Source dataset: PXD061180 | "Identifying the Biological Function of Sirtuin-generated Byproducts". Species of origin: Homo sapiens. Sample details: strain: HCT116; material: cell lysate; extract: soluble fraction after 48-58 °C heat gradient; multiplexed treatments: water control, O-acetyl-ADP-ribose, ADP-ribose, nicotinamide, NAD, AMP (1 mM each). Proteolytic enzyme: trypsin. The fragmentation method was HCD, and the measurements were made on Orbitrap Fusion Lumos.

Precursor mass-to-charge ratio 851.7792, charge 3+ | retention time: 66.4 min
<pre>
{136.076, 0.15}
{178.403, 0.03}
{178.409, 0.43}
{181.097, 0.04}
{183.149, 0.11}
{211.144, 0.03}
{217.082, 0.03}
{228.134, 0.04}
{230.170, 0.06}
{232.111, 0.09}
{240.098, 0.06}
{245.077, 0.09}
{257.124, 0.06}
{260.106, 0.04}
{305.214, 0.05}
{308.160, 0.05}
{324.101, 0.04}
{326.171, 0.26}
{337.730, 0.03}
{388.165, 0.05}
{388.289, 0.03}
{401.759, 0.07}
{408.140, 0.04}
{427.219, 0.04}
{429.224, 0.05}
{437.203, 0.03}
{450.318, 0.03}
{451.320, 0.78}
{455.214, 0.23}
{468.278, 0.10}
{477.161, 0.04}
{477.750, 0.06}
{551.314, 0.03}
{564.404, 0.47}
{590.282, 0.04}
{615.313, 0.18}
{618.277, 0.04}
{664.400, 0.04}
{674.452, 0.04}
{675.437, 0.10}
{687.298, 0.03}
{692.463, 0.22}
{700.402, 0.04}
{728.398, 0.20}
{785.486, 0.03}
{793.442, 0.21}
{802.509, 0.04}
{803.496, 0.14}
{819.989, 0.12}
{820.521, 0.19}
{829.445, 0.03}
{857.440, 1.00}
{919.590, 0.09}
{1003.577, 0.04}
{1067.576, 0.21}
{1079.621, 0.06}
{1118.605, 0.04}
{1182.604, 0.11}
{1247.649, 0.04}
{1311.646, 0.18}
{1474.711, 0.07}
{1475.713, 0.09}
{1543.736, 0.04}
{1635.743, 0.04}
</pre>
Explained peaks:
  451.320 y1+ +K[+304.2071]
  564.404 y2+ +L
  692.463 y3+ +Q
  820.521 y4+ +Q
  919.590 y5+ +V
  1079.621 y6+ +C[+57.0215]
  468.278 b1+ +[+304.2071]-Y
  615.313 b2+ +M[+15.9949]
  728.398 b3+ +I
  857.440 b4+ +E
  1067.576 b6+ +PI
  1182.604 b7+ +D
  1311.646 b8+ +E
  1474.711 b9+ +Y
  674.452 y3-H2O+
  675.437 y3-NH3+
  802.509 y4-H2O+
  803.496 y4-NH3+
  551.314 b2-CH4SO+
  664.400 b3-CH4SO+
  793.442 b4-CH4SO+
  1003.577 b6-CH4SO+
  1118.605 b7-CH4SO+
  1247.649 b8-CH4SO+
  700.402 a3+
  829.445 a4+
  183.149 PI-CO internal
  211.144 PI internal
  217.082 DE-CO internal
  228.134 VQ internal
  232.111 C[+57.0215]V-CO internal
  245.077 DE internal
  257.124 QQ internal
  260.106 C[+57.0215]V internal
  324.101 YC[+57.0215] internal
  326.171 PID internal
  388.165 C[+57.0215]VQ internal
  408.140 DEY internal
  455.214 EPID internal
  618.277 PIDEY internal
  136.076 Imm-Y
  305.214 tag ion
  1475.713 b9+ isotope
Leading candidate: [+304.2071]-YM[+15.9949]IEPIDEYC[+57.0215]VQQLK[+304.2071]
ID confidence: firm, 99%
Elemental formula: C102[13C]14H183N21[15N]4O34S2
Theoretical neutral mass: 2552.3152 Da
Precursor error: +0.2 ppm
Backbone bonds with an ion: 13 of 14
Protein: Heat shock protein HSP 90-alpha (HSP90AA1, P07900)
Protein positions: 520-534
Species: Homo sapiens
Observed mass: 2552.316 Da
Stretches of unproven order: P5-I6